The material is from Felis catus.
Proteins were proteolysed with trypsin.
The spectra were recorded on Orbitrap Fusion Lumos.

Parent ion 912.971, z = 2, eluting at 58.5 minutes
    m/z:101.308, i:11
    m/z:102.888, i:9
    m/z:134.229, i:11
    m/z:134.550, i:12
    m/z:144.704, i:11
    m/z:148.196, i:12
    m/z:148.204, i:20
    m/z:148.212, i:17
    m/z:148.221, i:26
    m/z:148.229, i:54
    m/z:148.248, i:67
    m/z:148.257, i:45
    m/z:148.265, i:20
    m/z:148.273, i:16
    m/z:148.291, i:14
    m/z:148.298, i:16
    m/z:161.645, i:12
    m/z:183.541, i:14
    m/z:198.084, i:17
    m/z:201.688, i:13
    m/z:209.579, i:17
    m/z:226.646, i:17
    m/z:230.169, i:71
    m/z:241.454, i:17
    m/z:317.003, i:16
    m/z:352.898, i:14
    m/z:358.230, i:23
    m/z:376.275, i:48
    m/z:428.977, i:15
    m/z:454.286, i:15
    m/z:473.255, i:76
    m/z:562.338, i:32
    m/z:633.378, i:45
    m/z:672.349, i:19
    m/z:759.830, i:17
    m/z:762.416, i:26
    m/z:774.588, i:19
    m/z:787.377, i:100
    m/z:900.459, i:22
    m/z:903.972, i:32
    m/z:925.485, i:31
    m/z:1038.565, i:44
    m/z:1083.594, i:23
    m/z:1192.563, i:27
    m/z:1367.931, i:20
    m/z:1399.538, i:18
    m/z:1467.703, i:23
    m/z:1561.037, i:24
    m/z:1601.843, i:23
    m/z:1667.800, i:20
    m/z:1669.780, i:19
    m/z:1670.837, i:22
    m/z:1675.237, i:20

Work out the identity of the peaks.
y1 +K(tmt) 376.28, y3 +GE 562.34, y4 +A 633.38, y5 +E 762.42, y6 +Y 925.49, y7 +L 1038.57, y11 1467.70, b1 +(tmt)-Q 358.23, b2 +D 473.26, b4 +AQ 672.35, b5 +D 787.38, b6 +L 900.46, b8 +YE 1192.56, precursor-H2O++ 903.97, intact tag 230.17

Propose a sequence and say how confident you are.
(tmt)-QDAQDLYEAGEK(tmt), 0.99

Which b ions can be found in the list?
b1, b2, b4, b5, b6 and b8.